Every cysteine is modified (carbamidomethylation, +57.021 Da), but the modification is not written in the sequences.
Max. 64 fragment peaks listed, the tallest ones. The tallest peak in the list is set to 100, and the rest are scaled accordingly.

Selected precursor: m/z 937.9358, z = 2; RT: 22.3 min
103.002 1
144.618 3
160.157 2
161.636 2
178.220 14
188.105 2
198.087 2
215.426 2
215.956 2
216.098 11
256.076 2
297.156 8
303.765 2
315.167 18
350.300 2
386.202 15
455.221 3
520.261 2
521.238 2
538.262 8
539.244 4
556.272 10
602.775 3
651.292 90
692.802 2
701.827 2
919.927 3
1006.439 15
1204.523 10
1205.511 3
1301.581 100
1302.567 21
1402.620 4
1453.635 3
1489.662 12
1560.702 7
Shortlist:
1) NTVASTPPTPTCEDAASR (confidence 90%)
PTMs: only the fixed ones
Molecular formula: C75H123N23O31S
Mass error: +5.0 ppm
Backbone bonds with an ion: 7 of 17
Neutral mass: 1873.857 Da
Residues whose order the peaks leave open: N1-T2, P8-T9, P10-R18
Assigned peaks:
103.002 1 n/a
144.618 3 n/a
160.157 2 n/a
161.636 2 n/a
178.220 14 n/a
188.105 2 a2
198.087 2 b2-H2O
215.426 2 n/a
215.956 2 n/a
216.098 11 b2
256.076 2 n/a
297.156 8 b3-H2O
303.765 2 n/a
315.167 18 b3
350.300 2 n/a
386.202 15 b4
455.221 3 b5-H2O
520.261 2 n/a
521.238 2 n/a
538.262 8 n/a
539.244 4 n/a
556.272 10 b6-H2O
602.775 3 y11^2
651.292 90 y12^2
692.802 2 y13-H2O^2
701.827 2 y13^2
919.927 3 n/a
1006.439 15 y9
1204.523 10 y11
1205.511 3 y11 13C
1301.581 100 y12
1302.567 21 y12 13C
1402.620 4 y13
1453.635 3 b14-H2O
1489.662 12 y14
1560.702 7 y15

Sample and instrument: Conditions of this sample: run type: standard; material: synthetic tryptic peptide pool. Setup: Orbitrap Fusion ETD, HCD. Sample: chemically synthesised peptides.